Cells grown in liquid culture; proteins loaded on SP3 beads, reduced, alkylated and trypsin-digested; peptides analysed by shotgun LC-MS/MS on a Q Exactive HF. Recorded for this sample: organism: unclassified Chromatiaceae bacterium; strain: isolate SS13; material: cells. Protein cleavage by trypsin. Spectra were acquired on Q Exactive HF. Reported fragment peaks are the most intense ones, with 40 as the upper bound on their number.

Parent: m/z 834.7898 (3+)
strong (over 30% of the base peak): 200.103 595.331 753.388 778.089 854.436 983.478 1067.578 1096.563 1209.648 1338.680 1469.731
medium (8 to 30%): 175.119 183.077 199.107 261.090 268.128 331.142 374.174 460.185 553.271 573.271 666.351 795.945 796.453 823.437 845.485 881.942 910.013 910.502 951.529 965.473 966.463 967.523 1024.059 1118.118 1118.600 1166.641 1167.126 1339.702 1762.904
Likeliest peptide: VAPTSLDEVIEVQGLKLDPVSHR
Certainty: 99%
Formula: C110H184N30O36
Explained intensity: 29%
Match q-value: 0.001
Precursor neutral mass: 2501.348 Da
Ion assignments:
y1	175.119
y5	595.331
y7	823.437
y8	951.529
y14(2+)	795.945
y15(2+)	845.485
y16(2+)	910.013
y17(2+)	967.523
y18(2+)	1024.059
y19(2+)	1067.578
y20(2+)	1118.118
y21(2+)	1166.641
y21(3+)	778.089
b7-18	666.351
y14(2+) 13C	796.453